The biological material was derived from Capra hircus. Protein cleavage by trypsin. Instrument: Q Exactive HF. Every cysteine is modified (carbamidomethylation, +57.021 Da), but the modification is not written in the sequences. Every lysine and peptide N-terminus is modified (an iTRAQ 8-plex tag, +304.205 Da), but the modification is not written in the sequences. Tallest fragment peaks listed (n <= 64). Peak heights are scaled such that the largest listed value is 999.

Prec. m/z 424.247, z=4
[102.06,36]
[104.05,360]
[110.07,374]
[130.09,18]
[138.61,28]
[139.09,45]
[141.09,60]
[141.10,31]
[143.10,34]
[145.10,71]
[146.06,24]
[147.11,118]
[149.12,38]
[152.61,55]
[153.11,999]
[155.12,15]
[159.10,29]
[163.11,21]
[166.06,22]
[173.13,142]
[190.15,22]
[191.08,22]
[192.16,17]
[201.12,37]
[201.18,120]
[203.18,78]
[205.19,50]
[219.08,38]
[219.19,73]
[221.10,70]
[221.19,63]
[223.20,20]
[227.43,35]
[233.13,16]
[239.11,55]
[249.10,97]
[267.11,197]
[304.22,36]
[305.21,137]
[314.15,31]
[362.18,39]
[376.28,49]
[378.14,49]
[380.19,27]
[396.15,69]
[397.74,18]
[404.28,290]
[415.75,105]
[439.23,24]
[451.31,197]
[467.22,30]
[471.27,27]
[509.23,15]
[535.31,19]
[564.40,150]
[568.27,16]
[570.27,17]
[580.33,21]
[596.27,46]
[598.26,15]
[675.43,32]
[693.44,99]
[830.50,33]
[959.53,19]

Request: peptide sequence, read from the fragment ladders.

In neutral form, the 4+ precursor at m/z 424.247 has a mass of 1692.959 Da.

Here is the y series, read from the C-terminus and starting from water plus a proton (19.018):
y1 451.31: +432.29 = K(+304.21)
y2 564.40: +113.09 = L/I
y3 693.44: +129.04 = E
y4 830.50: +137.06 = H
y5 959.53: +129.03 = E
MH+ - last y ion: 734.44 = an unassigned stretch

Here is the b series, read from the N-terminus and starting from a proton (1.007):
b1 404.28: +403.27 = V with the terminal +304.21
b2 535.31: +131.03 = M

The complement of y 959.53 lies 200.13 from b 535.31: a gap that may be L/I + S, or T + V (this step gives no order)

Partial sequence: VM[200.13 Da]EHELK. L = Leu or Ile.

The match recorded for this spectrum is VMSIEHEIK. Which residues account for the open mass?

- SI: calculated 200.116, observed 200.13
Whole peptide: calculated 1692.969 Da, measured 1692.959.

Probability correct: 99%
Fragment annotation:
| m/z | ion |
|---|---|
| 102.06 | imm. E |
| 104.05 | imm. M |
| 110.07 | imm. H |
| 305.21 | tag ion |
| 362.18 | int(IEH-H2O) |
| 376.28 | a1 |
| 380.19 | int(IEH) |
| 396.15 | int(EHE) |
| 404.28 | b1 |
| 415.75 | y4++ |
| 451.31 | y1 |
| 467.22 | int(SIEH) |
| 471.27 | y5-H2O++ |
| 509.23 | int(IEHE) |
| 535.31 | b2 |
| 564.40 | y2 |
| 580.33 | y7++ |
| 675.43 | y3-H2O |
| 693.44 | y3 |
| 830.50 | y4 |
| 959.53 | y5 |